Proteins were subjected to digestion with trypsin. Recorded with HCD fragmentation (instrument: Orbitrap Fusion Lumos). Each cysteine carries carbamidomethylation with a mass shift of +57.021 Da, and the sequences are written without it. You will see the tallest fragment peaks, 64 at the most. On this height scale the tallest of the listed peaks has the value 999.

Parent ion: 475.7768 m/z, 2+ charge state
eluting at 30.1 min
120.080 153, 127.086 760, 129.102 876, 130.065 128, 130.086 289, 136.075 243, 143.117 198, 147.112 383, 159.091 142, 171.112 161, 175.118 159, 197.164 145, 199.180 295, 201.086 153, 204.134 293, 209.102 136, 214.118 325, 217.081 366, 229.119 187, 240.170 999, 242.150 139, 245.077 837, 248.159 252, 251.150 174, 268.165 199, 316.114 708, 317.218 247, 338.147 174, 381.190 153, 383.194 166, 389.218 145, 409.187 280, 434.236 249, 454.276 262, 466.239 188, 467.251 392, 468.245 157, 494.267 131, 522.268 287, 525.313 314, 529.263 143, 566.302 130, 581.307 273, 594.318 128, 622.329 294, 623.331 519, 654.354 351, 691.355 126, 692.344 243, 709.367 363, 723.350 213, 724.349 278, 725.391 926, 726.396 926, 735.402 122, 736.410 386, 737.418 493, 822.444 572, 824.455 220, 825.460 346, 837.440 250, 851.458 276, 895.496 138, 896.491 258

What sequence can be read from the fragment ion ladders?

The uncharged mass of the precursor at m/z 475.7768 (2+) is 949.539 Da.

Take water plus a proton (19.018) as the start and read the y series from the C-terminus:
y1 147.112: +128.094 = K
y2 248.159: +101.047 = T
y3 434.236: +186.077 = W
y4 581.307: +147.071 = F
y5 709.367: +128.060 = Q
y6 822.444: +113.077 = L/I
Whole peptide (MH+) minus the last y ion: 128.10 = K

KLQFWTK, calculated mass 949.539 Da, is the peptide that was matched. These steps cannot tell L from I.

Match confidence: firm, 99%
Assigned peaks: 120.080 imm(F), 129.102 y1-18, 130.086 y1-17, 147.112 y1, 159.091 imm(W), 248.159 y2, 434.236 y3, 581.307 y4, 691.355 y5-18, 692.344 y5-17, 709.367 y5, 822.444 y6